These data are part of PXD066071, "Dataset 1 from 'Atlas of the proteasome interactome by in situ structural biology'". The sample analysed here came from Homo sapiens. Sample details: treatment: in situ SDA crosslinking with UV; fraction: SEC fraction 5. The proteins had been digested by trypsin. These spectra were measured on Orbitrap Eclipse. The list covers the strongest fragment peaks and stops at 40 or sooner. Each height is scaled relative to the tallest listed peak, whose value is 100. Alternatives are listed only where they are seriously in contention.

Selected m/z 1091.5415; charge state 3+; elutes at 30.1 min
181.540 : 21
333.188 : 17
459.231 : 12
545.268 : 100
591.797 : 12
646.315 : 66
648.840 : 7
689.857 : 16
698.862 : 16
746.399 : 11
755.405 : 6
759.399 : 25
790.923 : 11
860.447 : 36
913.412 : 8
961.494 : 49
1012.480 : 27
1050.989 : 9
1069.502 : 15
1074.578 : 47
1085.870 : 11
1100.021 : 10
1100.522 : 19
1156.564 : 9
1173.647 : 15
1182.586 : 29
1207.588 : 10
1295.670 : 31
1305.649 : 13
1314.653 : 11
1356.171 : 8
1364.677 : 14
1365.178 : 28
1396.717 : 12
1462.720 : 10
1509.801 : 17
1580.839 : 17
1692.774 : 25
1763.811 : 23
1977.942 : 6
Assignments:
333.188: y3
459.231: b4
545.268: y5
591.797: b11²⁺
646.315: y6
689.857: b13-H2O²⁺
698.862: b13²⁺
746.399: b14-H2O²⁺
755.405: b14²⁺
759.399: y7
790.923: b15²⁺
860.447: y8
913.412: b8
961.494: y9
1012.480: b9
1069.502: b10
1074.578: y10
1085.870: precursor-NH3³⁺
1100.021: b20²⁺
1100.522: b20²⁺+i
1156.564: b21²⁺
1173.647: y11
1182.586: b11
1295.670: b12
1305.649: b24-NH3²⁺
1356.171: b25-NH3²⁺
1364.677: b25²⁺
1365.178: b25²⁺+i
1396.717: b13
1462.720: y13
1509.801: b14
1580.839: b15
1692.774: y15
1763.811: y16
1977.942: y18
Call: TRSNPENNVGLITLAN(+0.98)DC(+57.02)EVLTTLTPDTGR
Estimated probability: 95%
PTMs: deamidation on N16 and carbamidomethylation on C18
Molecular formula: C135H226N40O52S
Calculated mass: 3271.5990 Da
Explained intensity: 93%
Bonds covered: 18 of 29
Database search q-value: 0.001
Organism: Homo sapiens
Order not shown by the fragments: T1-N4, P5-N8, N16-D17, C18-E19, P26-D27, T28-R30